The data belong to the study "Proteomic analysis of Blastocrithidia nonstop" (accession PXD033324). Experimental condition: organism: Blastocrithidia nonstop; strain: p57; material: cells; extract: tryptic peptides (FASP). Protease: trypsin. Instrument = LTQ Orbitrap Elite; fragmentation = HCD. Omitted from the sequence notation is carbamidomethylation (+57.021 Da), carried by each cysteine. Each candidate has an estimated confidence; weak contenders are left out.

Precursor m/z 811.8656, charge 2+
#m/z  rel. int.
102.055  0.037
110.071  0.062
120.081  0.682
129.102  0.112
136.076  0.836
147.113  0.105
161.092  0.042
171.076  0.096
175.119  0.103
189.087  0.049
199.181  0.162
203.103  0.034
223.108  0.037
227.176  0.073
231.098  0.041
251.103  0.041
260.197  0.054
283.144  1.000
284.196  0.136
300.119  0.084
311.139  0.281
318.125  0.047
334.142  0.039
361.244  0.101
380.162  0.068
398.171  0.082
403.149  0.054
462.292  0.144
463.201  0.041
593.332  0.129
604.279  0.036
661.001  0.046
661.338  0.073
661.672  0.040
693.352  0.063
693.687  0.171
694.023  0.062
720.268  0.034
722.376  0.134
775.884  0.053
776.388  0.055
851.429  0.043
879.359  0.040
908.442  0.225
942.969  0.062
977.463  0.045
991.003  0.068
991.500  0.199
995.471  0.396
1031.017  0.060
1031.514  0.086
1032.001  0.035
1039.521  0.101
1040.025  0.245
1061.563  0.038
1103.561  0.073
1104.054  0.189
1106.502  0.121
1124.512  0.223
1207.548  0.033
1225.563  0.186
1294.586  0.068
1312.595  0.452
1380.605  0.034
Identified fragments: 147.11 (y1 +K), 260.20 (y2 +L), 361.24 (y3 +T), 462.29 (y4 +T), 593.33 (y5 +M), 722.38 (y6 +E), 908.44 (y8 +GE), 995.47 (y9 +S), 1124.51 (y10 +E), 1225.56 (y11 +T), 1312.60 (y12 +S), 311.14 (b2 +FY), 398.17 (b3 +S), 129.10 (y1-H2O), 977.46 (y9-H2O), 1106.50 (y10-H2O), 1207.55 (y11-H2O), 604.28 (y11-H2O++), 1294.59 (y12-H2O), 380.16 (b3-H2O), 283.14 (a2), 161.09 (internal-ST-CO), 171.08 (internal-ST-H2O), 189.09 (internal-ST), 203.10 (internal-TT), 223.11 (internal-YS-CO), 231.10 (internal-TE), 251.10 (internal-YS), 334.14 (internal-MTT), 403.15 (internal-ESGE), 102.06 (imm(E)), 120.08 (imm(F)), 136.08 (imm(Y))
Candidates, best first:
#1 FYSTESGEEMTTLK [0.99]
Calculated monoisotopic mass: 1621.7182 Da; Precursor error: -0.9 ppm; Backbone bonds with an ion: 11 of 13; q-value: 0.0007; Measured neutral mass: 1621.717 Da; Residues the ladder does not order: F1-Y2, G7-E8